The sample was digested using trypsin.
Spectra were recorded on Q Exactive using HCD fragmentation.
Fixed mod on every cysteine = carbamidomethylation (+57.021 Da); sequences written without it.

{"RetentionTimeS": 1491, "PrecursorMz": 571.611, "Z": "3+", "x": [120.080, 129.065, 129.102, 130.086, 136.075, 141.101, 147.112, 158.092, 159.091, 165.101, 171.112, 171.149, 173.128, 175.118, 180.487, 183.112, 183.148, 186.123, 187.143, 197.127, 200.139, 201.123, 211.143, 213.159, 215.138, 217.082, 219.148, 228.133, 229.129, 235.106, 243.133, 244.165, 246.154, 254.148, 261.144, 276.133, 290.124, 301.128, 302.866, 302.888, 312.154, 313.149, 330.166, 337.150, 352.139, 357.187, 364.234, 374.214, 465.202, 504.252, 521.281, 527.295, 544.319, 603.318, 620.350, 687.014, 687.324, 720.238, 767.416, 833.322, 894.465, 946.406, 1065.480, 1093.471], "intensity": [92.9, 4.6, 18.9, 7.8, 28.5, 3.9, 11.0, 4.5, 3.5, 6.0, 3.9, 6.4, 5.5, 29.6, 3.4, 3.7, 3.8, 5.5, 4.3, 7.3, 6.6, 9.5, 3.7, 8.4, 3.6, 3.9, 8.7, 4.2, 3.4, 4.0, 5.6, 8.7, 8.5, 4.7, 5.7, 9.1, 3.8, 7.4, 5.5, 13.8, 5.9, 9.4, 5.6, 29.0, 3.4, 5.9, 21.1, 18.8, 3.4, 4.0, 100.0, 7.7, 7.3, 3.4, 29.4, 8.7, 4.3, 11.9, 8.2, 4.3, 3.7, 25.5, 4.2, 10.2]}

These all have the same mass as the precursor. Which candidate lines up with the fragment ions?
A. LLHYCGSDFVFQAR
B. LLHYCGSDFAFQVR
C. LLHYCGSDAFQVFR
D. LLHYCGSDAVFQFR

A

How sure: very strong, 99%
Peak identities: imm. F = 120.08; imm. Y = 136.08; y1-NH3 = 158.09; y1 = 175.12; y2-NH3 = 229.13; y2 = 246.15; y4++ = 261.14; FQ internal = 276.13; HY internal = 301.13; y3-NH3 = 357.19; b3 = 364.23; y3 = 374.21; y4-NH3 = 504.25; y4 = 521.28; b4 = 527.30; y5-NH3 = 603.32; y5 = 620.35; b5 = 687.32; y6 = 767.42; b8 = 946.41; a9 = 1065.48; b9 = 1093.47